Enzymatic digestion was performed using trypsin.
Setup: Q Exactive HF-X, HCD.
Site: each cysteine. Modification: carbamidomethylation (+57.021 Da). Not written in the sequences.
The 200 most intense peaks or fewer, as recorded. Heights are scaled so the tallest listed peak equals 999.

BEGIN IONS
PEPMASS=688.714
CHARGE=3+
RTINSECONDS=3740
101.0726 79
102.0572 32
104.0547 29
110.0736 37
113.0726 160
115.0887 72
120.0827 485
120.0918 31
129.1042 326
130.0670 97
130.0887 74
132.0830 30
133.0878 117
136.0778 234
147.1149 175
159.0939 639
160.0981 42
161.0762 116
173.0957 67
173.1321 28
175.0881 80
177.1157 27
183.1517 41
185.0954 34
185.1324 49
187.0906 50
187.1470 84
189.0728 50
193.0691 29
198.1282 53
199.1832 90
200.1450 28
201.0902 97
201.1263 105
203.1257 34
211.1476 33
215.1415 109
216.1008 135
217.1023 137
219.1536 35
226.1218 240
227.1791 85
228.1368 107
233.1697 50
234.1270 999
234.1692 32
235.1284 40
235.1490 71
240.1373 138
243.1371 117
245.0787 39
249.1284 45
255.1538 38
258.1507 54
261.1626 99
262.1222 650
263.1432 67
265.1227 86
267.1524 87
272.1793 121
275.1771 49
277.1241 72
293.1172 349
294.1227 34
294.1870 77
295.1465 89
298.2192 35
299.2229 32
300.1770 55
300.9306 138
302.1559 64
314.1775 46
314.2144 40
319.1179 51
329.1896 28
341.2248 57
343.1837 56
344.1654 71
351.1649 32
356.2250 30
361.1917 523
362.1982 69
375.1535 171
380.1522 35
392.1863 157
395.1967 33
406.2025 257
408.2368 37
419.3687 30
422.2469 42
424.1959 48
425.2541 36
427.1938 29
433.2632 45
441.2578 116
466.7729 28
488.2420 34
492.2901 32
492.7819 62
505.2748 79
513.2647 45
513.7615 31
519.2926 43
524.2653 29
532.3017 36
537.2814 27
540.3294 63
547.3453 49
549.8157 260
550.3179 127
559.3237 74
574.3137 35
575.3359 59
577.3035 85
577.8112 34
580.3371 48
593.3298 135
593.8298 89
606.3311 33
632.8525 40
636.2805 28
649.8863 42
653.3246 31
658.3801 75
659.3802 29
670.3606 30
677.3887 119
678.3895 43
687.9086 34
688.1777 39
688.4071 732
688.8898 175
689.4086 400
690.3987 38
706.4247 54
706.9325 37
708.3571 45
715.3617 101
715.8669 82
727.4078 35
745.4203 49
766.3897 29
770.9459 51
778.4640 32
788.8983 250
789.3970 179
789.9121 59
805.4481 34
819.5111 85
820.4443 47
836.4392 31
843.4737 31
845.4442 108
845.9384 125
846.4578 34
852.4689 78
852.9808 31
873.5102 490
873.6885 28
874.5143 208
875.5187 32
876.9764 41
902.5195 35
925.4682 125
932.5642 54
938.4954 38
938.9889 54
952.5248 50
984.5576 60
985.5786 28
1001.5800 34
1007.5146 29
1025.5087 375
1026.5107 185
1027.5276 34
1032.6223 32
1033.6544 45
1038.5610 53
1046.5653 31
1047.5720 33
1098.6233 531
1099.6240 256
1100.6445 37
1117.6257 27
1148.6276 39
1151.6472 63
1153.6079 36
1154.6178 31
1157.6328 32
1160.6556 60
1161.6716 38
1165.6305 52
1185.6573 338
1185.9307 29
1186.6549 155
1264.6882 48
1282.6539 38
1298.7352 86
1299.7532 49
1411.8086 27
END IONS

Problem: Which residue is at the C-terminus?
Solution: Lysine, i.e. K.

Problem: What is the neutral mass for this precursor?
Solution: Taking the proton mass 1.00728 off the m/z and then multiplying by 3 gives 2063.120 Da.

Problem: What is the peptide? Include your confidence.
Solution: {"NFVYELLSPQPVHVFFK": 0.99}

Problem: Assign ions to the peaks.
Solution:
ion	m/z
a2	234.13
b2	262.12
y9	1098.62
b3	361.19
y7	873.51
imm. F	120.08
y10	1185.66
y1-H2O	129.10
y9²⁺	549.82
int YEL	406.20
y9 isotope	1099.62
imm. Y	136.08
y7 isotope	874.51
y1	147.11
int VYE	392.19
y10 isotope	1186.65
y10²⁺	593.33
y9²⁺ isotope	550.32
y5	677.39
y3	441.26
y10²⁺ isotope	593.83
y11	1298.74
imm. Q	101.07
int VYEL	505.27
y14²⁺	852.47
y2	294.19
int PQPVHV	658.38
y1-NH3	130.09
b3-NH3	344.17
b3 isotope	362.20
y4	540.33
b3-H2O	343.18
y12²⁺	706.42
y13²⁺	770.95
int PVHV	433.26
y5 isotope	678.39
int PQPV	422.25
b15-H2O²⁺	876.98
a2 isotope	235.13
int LLS	314.21
imm. H	110.07
y12²⁺ isotope	706.93
imm. E	102.06
y7 2nd isotope	875.52
y14-H2O²⁺	843.47
int ELL	356.23
int PQPVHV isotope	659.38
b6	766.39
b5-NH3	636.28

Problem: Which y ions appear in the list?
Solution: y1, y2, y3, y4, y5, y7, y9, y10, y11, y12, y13 and y14.